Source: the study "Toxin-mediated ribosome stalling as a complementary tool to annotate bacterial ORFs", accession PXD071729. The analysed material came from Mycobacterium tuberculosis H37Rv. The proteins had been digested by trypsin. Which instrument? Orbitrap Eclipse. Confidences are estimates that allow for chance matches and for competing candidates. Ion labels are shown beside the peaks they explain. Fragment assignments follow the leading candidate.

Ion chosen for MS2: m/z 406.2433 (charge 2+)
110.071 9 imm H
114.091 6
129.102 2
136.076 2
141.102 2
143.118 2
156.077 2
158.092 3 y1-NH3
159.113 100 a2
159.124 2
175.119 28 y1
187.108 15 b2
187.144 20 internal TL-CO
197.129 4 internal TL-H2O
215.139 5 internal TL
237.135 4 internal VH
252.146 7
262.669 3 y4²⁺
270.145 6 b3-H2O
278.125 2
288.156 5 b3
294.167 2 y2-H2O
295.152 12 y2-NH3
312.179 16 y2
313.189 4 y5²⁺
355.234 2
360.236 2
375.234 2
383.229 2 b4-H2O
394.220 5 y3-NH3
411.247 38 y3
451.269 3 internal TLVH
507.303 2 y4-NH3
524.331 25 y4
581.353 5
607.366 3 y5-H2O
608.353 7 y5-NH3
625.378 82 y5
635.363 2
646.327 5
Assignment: SVTLVHR
Reliability: confident, 99%
Other possibilities: none found
Modified residues: none | Chemical formula: C35H62N12O10 | Precursor mass error: +1.1 ppm | Matched intensity: 90% | Bonds covered: 5 of 6 | Protein match: Thioredoxin reductase (trxB, P9WHH1) | Position in protein: 180-186 | Taxon: Mycobacterium tuberculosis | Precursor neutral mass: 810.472 Da | Order not shown by the fragments: S1-V2